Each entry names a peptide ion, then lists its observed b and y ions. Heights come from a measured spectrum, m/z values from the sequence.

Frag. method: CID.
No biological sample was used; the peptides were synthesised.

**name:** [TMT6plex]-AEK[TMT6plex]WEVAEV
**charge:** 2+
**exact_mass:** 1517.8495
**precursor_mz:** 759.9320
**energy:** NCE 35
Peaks
1272.735: 2 <b7+>, 1218.657: 3 <y8+>,
1201.698: 2 <b6+>, 1102.630: 4 <b5+>,
1089.614: 6 <y7+>, 973.587: 3 <b4+>,
787.508: 3 <b3+>, 701.393: 100 <b8++>,
636.871: 55 <b7++>, 601.353: 51 <b6++>,
551.818: 61 <b5++>, 487.297: 9 <b4++>,
430.250: 5 <b2+>, 301.207: 2 <b1+>
$$$$

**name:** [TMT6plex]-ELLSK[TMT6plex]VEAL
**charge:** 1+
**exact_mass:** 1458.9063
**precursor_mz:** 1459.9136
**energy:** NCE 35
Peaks
1328.819: 97 <b8+>, 1257.782: 100 <b7+>,
1128.739: 66 <b6+>, 1101.708: 22 <y8+>,
1029.671: 56 <b5+>, 988.624: 7 <y7+>,
875.540: 17 <y6+>, 788.508: 6 <y5+>,
672.413: 4 <b4+>, 585.381: 7 <b3+>,
472.297: 4 <b2+>
$$$$

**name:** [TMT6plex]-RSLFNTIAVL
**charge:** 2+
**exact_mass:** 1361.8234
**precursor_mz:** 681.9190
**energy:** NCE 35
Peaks
1132.668: 8 <b8+>, 1061.630: 4 <b7+>,
948.546: 2 <b6+>, 847.499: 1 <b5+>,
616.372: 49 <b9++>, 566.837: 100 <b8++>,
531.319: 17 <b7++>, 474.777: 9 <b6++>,
424.253: 1 <b5++>, 231.170: 1 <y2+>
$$$$

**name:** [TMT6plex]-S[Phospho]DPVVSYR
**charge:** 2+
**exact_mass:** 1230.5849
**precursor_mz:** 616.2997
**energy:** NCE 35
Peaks
1057.480: 4 <b7+>, 894.417: 1 <b6+>,
835.431: 11 <y7+>, 807.385: 11 <b5+>,
720.404: 100 <y6+>, 708.317: 8 <b4+>,
623.351: 4 <y5+>, 609.248: 3 <b3+>,
524.283: 10 <y4+>, 512.195: 58 <b2+>,
425.214: 14 <y3+>, 397.169: 7 <b1+>,
360.706: 1 <y6++>, 338.182: 4 <y2+>,
175.119: 1 <y1+>
$$$$

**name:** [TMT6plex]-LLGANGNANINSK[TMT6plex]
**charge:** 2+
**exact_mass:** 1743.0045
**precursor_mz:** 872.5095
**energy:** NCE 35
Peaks
1401.765: 85 <y12+>, 1368.743: 15 <b12+>,
1288.681: 100 <y11+>, 1281.711: 31 <b11+>,
1231.659: 31 <y10+>, 1167.668: 38 <b10+>,
1160.622: 62 <y9+>, 1054.584: 31 <b9+>,
1046.579: 62 <y8+>, 989.558: 15 <y7+>,
940.541: 31 <b8+>, 804.478: 54 <y5+>,
755.461: 23 <b6+>, 701.386: 8 <y12++>,
698.440: 46 <b5+>, 690.435: 38 <y4+>,
584.397: 54 <b4+>, 577.351: 69 <y3+>,
513.360: 46 <b3+>, 463.308: 46 <y2+>,
456.338: 54 <b2+>, 376.276: 38 <y1+>,
343.254: 62 <b1+>
$$$$

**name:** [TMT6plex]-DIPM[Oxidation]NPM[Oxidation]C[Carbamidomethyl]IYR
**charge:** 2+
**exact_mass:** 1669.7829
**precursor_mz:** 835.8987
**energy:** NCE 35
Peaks
1326.600: 25 <y10+>, 1213.516: 100 <y9+>,
816.412: 25 <b5+>, 458.281: 100 <b2+>,
345.197: 75 <b1+>
$$$$

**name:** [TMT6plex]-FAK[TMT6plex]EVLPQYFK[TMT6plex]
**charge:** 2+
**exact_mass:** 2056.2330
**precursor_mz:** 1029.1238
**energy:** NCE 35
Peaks
1681.972: 18 <b10+>, 1681.009: 7 <y10+>,
1609.972: 6 <y9+>, 1534.903: 11 <b9+>,
1371.840: 9 <b8+>, 1252.714: 12 <y8+>,
1243.781: 2 <b7+>, 1146.729: 85 <b6+>,
1123.671: 13 <y7+>, 1033.645: 25 <b5+>,
934.576: 32 <b4+>, 911.519: 100 <y5+>,
841.490: 15 <b10++>, 841.008: 9 <y10++>,
814.466: 6 <y4+>, 805.534: 19 <b3+>,
767.955: 5 <b9++>, 686.407: 20 <y3+>,
573.868: 4 <b6++>, 523.344: 16 <y2+>,
517.326: 2 <b5++>, 448.276: 2 <b2+>,
377.239: 5 <b1+>, 376.276: 11 <y1+>
$$$$

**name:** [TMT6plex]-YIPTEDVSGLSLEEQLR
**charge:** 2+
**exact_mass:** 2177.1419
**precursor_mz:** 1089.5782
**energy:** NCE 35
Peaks
1785.923: 11 <y16+>, 1762.895: 3 <b14+>,
1672.839: 100 <y15+>, 1633.852: 7 <b13+>,
1575.786: 2 <y14+>, 1504.810: 1 <b12+>,
1474.738: 3 <y13+>, 1391.726: 3 <b11+>,
1345.696: 15 <y12+>, 1304.694: 9 <b10+>,
1230.669: 48 <y11+>, 1191.609: 4 <b9+>,
1134.588: 5 <b8+>, 1131.600: 15 <y10+>,
1047.556: 8 <b7+>, 1044.568: 9 <y9+>,
987.547: 3 <y8+>, 948.488: 43 <b6+>,
893.465: 5 <y16++>, 874.463: 9 <y7+>,
836.923: 2 <y15++>, 833.461: 10 <b5+>,
788.397: 2 <y14++>, 787.431: 3 <y6+>,
704.418: 4 <b4+>, 674.347: 3 <y5+>,
545.304: 8 <y4+>, 506.318: 55 <b2+>,
416.262: 3 <y3+>, 393.234: 38 <b1+>
$$$$

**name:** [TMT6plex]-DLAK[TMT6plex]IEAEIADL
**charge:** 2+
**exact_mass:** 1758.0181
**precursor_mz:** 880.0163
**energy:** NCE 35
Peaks
1414.835: 2 <y11+>, 1328.783: 2 <b8+>,
1301.751: 1 <y10+>, 1199.740: 1 <b7+>,
1128.703: 2 <b6+>, 999.660: 2 <b5+>,
814.469: 100 <b11++>, 756.956: 45 <b10++>,
721.437: 46 <b9++>, 707.921: 6 <y11++>,
664.895: 61 <b8++>, 651.379: 7 <y10++>,
600.374: 10 <b7++>, 564.855: 15 <b6++>,
529.318: 4 <b3+>, 458.281: 2 <b2+>,
345.197: 4 <b1+>
$$$$

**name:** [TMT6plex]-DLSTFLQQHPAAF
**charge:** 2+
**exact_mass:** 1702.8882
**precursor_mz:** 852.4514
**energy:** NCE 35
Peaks
1359.706: 4 <y12+>, 1299.689: 58 <b9+>,
1246.621: 4 <y11+>, 1162.631: 71 <b8+>,
1159.589: 2 <y10+>, 1058.542: 3 <y9+>,
1034.572: 33 <b7+>, 911.473: 5 <y8+>,
906.513: 26 <b6+>, 798.389: 7 <y7+>,
793.429: 24 <b5+>, 769.912: 100 <b12++>,
734.393: 83 <b11++>, 698.875: 19 <b10++>,
670.331: 2 <y6+>, 650.348: 64 <b9++>,
646.361: 10 <b4+>, 580.298: 1 <y10++>,
545.313: 4 <b3+>, 542.272: 6 <y5+>,
458.281: 4 <b2+>, 405.213: 23 <y4+>,
345.197: 8 <b1+>
$$$$

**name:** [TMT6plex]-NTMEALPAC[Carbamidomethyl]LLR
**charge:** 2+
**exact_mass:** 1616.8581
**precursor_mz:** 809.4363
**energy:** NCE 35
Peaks
1443.754: 15 <b11+>, 1330.670: 6 <b10+>,
1274.660: 33 <y11+>, 1217.586: 7 <b9+>,
1173.612: 26 <y10+>, 1057.555: 8 <b8+>,
1042.571: 25 <y9+>, 986.518: 1 <b7+>,
913.529: 45 <y8+>, 889.465: 100 <b6+>,
842.492: 21 <y7+>, 776.381: 84 <b5+>,
729.408: 78 <y6+>, 705.344: 50 <b4+>,
637.833: 3 <y11++>, 632.355: 4 <y5+>,
587.310: 3 <y10++>, 576.301: 14 <b3+>,
561.318: 4 <y4+>, 457.268: 3 <y8++>,
445.261: 20 <b2+>, 401.287: 9 <y3+>,
344.213: 21 <b1+>, 288.203: 3 <y2+>
$$$$